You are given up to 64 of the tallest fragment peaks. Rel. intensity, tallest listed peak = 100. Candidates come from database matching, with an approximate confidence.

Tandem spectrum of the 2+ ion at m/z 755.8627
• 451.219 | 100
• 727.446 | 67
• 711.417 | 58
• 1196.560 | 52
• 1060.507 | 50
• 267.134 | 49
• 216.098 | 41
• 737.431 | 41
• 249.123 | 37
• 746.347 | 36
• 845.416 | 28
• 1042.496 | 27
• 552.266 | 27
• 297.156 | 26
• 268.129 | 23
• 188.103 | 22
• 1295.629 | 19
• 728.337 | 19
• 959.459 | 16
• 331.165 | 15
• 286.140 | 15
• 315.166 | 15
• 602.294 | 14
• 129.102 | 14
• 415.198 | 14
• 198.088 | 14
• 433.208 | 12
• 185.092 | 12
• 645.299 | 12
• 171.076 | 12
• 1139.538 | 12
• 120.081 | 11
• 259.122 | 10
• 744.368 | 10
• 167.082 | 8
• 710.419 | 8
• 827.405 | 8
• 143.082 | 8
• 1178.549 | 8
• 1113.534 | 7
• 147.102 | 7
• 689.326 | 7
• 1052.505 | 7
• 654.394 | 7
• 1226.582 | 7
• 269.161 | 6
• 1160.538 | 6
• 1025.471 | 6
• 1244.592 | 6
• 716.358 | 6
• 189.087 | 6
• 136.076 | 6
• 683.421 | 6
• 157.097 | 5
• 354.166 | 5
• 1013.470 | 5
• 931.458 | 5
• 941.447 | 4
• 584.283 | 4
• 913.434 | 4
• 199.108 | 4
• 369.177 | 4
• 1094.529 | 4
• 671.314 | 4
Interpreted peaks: 267.134 y_2, 354.166 y_3, 451.219 y_4, 552.266 y_5, 1052.505 y_9, 1139.538 y_10, 1196.560 y_11, 1295.629 y_12, 216.098 b_2, 315.166 b_3, 716.358 b_7, 959.459 b_9, 1060.507 b_10, 1244.592 b_12, 249.123 y_2-H2O, 433.208 y_4-H2O, 1178.549 y_11-H2O, 198.088 b_2-H2O, 297.156 b_3-H2O, 941.447 b_9-H2O, 1042.496 b_10-H2O, 1226.582 b_12-H2O, 188.103 a_2, 931.458 a_9, 129.102 internal VG-CO, 157.097 internal VG, 167.082 internal PS-H2O, 171.076 internal ST-H2O, 185.092 internal PS, 189.087 internal ST, 199.108 internal TP, 268.129 internal TPS-H2O, 286.140 internal TPS, 120.081 F immonium
Assignment: NTVGSKEGWTPSTF 99%
Mods: none
Precursor mass error: +0.6 ppm
Share of listed intensity explained: 61%
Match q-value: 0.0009
Precursor neutral mass: 1509.711 Da
Residues whose order the peaks leave open: N1-T2, K6-E7, G8-W9, T13-F14

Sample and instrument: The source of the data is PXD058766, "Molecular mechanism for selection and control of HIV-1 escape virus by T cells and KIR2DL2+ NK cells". The study's record names Homo sapiens and Human immunodeficiency virus 1. Experimental condition: strain: CD4.221-C*12:02; material: B lymphoblastoid cells; treatment: HIV-1 NL4-3 PolV472A infection; genotype: virus Pol V472A mutant; time: 3 days post infection; extract: HLA class I peptides (W6/32 immunoprecipitation); fraction: even fraction pool. The experiment did not involve protease digestion of the sample. Acquisition was done on Q Exactive HF.